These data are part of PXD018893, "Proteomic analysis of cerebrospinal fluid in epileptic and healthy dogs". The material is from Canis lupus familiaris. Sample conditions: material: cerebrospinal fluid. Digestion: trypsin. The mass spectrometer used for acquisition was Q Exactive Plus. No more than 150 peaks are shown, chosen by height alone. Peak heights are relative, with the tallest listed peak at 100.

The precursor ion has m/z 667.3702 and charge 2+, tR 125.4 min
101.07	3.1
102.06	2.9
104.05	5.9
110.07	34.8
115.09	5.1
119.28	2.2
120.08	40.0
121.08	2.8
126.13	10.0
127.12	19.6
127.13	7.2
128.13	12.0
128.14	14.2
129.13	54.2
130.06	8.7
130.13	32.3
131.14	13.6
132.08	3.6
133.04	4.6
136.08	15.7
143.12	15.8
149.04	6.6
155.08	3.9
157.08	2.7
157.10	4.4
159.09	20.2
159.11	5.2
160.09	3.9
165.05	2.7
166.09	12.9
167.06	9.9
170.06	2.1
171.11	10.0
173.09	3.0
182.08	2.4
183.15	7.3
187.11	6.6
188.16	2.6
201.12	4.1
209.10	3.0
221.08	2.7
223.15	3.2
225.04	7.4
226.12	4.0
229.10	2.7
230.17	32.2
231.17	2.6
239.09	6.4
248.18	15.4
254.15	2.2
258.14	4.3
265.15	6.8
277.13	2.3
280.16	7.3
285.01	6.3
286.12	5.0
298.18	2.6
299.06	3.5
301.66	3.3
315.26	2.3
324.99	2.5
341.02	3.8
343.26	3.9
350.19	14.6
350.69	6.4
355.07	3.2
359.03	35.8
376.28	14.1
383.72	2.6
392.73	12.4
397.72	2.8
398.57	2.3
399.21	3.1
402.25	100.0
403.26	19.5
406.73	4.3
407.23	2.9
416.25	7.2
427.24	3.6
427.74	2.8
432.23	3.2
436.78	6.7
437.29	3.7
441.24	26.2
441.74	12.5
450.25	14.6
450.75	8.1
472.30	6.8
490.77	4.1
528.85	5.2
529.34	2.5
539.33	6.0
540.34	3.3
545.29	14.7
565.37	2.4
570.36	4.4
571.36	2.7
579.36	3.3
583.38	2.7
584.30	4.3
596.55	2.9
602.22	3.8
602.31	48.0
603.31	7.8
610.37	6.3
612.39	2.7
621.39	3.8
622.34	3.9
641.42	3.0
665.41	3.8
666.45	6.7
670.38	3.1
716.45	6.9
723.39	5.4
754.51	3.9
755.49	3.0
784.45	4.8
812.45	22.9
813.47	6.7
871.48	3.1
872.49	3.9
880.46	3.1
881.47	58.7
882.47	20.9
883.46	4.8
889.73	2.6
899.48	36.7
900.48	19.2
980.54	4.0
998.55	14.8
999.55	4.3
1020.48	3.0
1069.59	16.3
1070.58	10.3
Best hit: [TMT6plex]-WEGPLSVAVF, near certain, 99%
Modified residues: a TMT 6/10/11-plex tag on the N-terminus
Calculated mass: 1332.7281 Da
Precursor mass error: -1.7 ppm
Intensity explained: 45%
Bond coverage: 8 of 9
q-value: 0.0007
Observed mass: 1332.726 Da
Residues the ladder does not order: P4-L5
Peak annotations:
| m/z | ion |
|---|---|
| 166.09 | y1 +F |
| 265.15 | y2 +V |
| 416.25 | b1 +[TMT6plex]-W |
| 545.29 | b2 +E |
| 602.31 | b3 +G |
| 812.45 | b5 +PL |
| 899.48 | b6 +S |
| 998.55 | b7 +V |
| 1069.59 | b8 +A |
| 584.30 | b3-H2O |
| 881.47 | b6-H2O |
| 980.54 | b7-H2O |
| 784.45 | a5 |
| 258.14 | internal SVA |
| 280.16 | internal PLS-H2O |
| 298.18 | internal PLS |
| 102.06 | Imm-E |
| 120.08 | Imm-F |
| 159.09 | Imm-W |
| 230.17 | cleaved tag |
| 126.13 | reporter ion |
| 127.12 | reporter ion |
| 127.13 | reporter ion |
| 128.13 | reporter ion |
| 128.14 | reporter ion |
| 129.13 | reporter ion |
| 130.13 | reporter ion |
| 131.14 | reporter ion |
| 121.08 | Imm-F 13C |
| 160.09 | Imm-W 13C |
| 231.17 | cleaved tag 13C |
| 882.47 | b6-H2O 13C |
| 900.48 | b6 13C |
| 999.55 | b7 13C |